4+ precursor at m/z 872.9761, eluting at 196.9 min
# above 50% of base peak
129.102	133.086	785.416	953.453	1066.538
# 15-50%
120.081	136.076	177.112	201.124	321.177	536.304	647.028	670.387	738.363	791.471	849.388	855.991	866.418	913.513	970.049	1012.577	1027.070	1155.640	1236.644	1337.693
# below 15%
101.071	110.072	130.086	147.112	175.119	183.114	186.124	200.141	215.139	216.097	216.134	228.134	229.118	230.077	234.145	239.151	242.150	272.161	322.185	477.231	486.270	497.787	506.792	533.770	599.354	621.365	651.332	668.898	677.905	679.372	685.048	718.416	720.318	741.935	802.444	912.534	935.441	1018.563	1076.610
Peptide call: VRTELADKVTKLQVELDNVTGLLSQSDSKSSK
Posterior probability: 0.99
PTMs: none
Precursor mass error: +0.6 ppm
Intensity explained: 83%
Backbone bonds with an ion: 26 of 31
Species: Homo sapiens
Marked peaks: 101.071 (immonium Q) | 120.081 (b2-NH3++) | 129.102 (y1-H2O) | 130.086 (y1-NH3) | 147.112 (y1) | 183.114 (int(VT-H2O)) | 200.141 (int(QV-CO)) | 201.124 (int(VT)) | 216.097 (int(SQ)) | 216.134 (y2-H2O) | 228.134 (int(QV)) | 229.118 (int(VE)) | 230.077 (int(DN)) | 234.145 (y2) | 239.151 (b2-NH3) | 242.150 (int(LQ)) | 272.161 (int(TGL)) | 321.177 (y3) | 477.231 (y9++) | 486.270 (b4) | 497.787 (b9-H2O++) | 506.792 (b9++) | 533.770 (y10++) | 536.304 (y5) | 599.354 (b5) | 621.365 (b11++) | 647.028 (b17+++) | 651.332 (y6) | 668.898 (b12-H2O++) | 670.387 (b6) | 677.905 (b12++) | 685.048 (b18+++) | 738.363 (y7) | 741.935 (b13++) | 785.416 (b7) | 791.471 (b14++) | 849.388 (y8-NH3) | 855.991 (b15++) | 866.418 (y8) | 912.534 (b16++) | 913.513 (b8) | 935.441 (y9-H2O) | 953.453 (y9) | 970.049 (b17++) | 1012.577 (b9) | 1018.563 (b18-NH3++) | 1027.070 (b18++) | 1066.538 (y10) | 1076.610 (b19++) | 1155.640 (b21++) | 1236.644 (y12) | 1337.693 (y13)

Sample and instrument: This one is from Homo sapiens. Sample conditions: material: peripheral blood mononuclear cells; treatment: inflammatory stimulation; extract: cytoplasmic protein fraction; method: Q Exactive, shotgun LC-MS/MS. Digestion: trypsin. Frag. method: HCD.